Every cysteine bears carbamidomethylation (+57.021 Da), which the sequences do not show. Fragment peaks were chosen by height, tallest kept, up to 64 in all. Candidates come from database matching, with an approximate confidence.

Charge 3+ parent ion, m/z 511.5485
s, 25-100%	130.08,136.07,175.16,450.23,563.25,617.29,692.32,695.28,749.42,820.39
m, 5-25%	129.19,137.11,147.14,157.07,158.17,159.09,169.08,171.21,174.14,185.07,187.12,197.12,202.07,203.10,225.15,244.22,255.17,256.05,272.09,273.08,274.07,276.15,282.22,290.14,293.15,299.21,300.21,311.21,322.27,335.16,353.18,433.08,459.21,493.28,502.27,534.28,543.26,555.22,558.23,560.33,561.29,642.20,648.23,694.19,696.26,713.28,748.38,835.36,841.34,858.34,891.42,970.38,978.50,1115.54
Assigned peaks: y1 175.16, y3 450.23, y4 563.25, y4^2 282.22, y5 692.32, y6 820.39, y7 891.42, y8 978.50, y9 1115.54, y9^2 558.23, b2 203.10, b5 555.22, b6 642.20, b7 713.28, b8 841.34, b9 970.38, b2-H2O 185.07, b7-H2O 695.28, b3-H2O or y2-H2O 272.09, y2 or b3 290.14, b7-H2O isotope 696.26
Possible sequences:
1. DSSQHSAQEICDR: 99%
Modifications: only the fixed ones | Elemental formula: C58H93N21O26S | Monoisotopic mass: 1531.6321 Da | Precursor mass error: -5.5 ppm | Matched intensity: 45% | Cleavages seen: 9 of 12 | Protein: enoyl-CoA hydratase (AB1Y20_000089, A0AB34K5D5) | Protein positions: 647-659 | Neutral mass: 1531.624 Da

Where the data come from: The biological material was derived from Prymnesium parvum. Sample details: strain: 12B1; material: lyophilized cell pellet; extract: tryptic peptides (urea/SDS lysate). Digest: trypsin. Peptides were fragmented with HCD and the spectra were recorded on Orbitrap Fusion. Expect fragment mass errors of up to 0.5 m/z.